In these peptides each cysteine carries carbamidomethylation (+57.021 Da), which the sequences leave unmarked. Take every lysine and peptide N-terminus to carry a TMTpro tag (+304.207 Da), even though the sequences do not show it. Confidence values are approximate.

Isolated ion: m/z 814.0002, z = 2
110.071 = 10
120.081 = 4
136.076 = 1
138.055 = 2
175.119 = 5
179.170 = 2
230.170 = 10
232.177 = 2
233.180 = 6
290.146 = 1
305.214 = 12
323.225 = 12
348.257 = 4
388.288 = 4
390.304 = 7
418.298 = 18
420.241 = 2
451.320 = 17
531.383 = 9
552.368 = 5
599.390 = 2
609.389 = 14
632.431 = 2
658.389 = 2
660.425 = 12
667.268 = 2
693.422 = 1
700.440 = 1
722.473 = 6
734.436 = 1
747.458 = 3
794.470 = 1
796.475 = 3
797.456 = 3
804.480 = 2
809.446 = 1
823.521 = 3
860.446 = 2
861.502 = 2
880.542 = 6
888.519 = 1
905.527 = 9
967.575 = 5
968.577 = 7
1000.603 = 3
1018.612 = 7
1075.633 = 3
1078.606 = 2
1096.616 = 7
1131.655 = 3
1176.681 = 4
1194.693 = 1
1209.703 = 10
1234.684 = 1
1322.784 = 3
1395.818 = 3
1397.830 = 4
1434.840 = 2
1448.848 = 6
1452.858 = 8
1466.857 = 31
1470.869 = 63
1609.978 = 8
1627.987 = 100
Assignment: LLESGTLGTK, probability 0.99
Mods: only the fixed ones; Calculated mass: 1625.9849 Da; Error: +0.6 ppm; Bonds covered: 9 of 9; Precursor neutral mass: 1625.986 Da; Cleavage: one end was not made by the enzyme; Residues the ladder does not order: none
Fragment ions: 305.21 -> whole tag | 390.30 -> a1 | 418.30 -> b1 | 451.32 -> y1 | 531.38 -> b2 | 552.37 -> y2 | 609.39 -> y3 | 632.43 -> a3 | 660.43 -> b3 | 722.47 -> y4 | 747.46 -> b4 | 804.48 -> b5 | 823.52 -> y5 | 880.54 -> y6 | 905.53 -> b6 | 967.58 -> y7 | 1000.60 -> b7-H2O | 1018.61 -> b7 | 1075.63 -> b8 | 1078.61 -> y8-H2O | 1096.62 -> y8 | 1176.68 -> b9 | 1209.70 -> y9

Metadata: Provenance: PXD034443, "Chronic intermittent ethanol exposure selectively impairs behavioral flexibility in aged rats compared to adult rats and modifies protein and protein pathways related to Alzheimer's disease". Taxonomy: Rattus norvegicus. Sample details: material: hippocampus; time: aged (70 weeks old at start); tmt mix: ethanol gavage and water gavage rats; fraction: 11. The proteins had been digested by trypsin. Instrument of acquisition: Q Exactive HF.